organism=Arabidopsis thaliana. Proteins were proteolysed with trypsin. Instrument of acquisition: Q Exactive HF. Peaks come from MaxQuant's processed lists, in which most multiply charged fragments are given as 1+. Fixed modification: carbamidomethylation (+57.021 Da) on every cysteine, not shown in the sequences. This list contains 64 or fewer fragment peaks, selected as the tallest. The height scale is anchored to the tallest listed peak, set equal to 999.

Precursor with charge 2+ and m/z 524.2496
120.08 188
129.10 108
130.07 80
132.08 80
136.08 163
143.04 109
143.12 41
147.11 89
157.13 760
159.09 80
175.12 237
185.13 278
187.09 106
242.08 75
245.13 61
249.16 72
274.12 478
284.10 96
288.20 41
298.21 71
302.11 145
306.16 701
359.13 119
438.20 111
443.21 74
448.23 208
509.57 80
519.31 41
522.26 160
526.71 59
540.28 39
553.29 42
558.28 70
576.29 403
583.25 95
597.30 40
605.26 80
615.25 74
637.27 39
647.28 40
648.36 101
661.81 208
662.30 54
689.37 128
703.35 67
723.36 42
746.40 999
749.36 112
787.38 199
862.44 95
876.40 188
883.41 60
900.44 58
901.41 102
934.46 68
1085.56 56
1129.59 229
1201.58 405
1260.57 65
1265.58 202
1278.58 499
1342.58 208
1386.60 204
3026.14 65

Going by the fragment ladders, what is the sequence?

For precursor m/z 524.2496 and charge 2+: neutral mass 1046.485 Da.

y ladder, starting at 19.018 for water plus a proton, read from the C-terminus:
y1 175.12: +156.10 = R
y2 288.20: +113.08 = L/I
y3 448.23: +160.03 = C(+57.02)
y4 576.29: +128.06 = Q
y5 689.37: +113.08 = L/I
y6 746.40: +57.03 = G
MH+ minus the last y ion: 301.09 = perhaps D + W (order unknown)

b series (read from the N-terminus; start 1.007, a proton):
b2 302.11: +301.10 = perhaps D + W (order unknown)
b3 359.13: +57.02 = G

These steps get as far as [gap 301.10]GLQCLR, leaving the gaps open. Read L as L or I.

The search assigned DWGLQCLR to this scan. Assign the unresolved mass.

DW accounts for the 301.10 gap (calc. 301.106).
Whole peptide: calculated 1046.497 Da, measured 1046.485.

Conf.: strong
Assigned peaks: 159.09 immonium W; 175.12 y_1; 274.12 a_2; 284.10 b_2-H2O; 288.20 y_2; 302.11 b_2; 359.13 b_3; 448.23 y_3; 558.28 y_4-H2O; 576.29 y_4; 583.25 b_5-NH3; 689.37 y_5; 746.40 y_6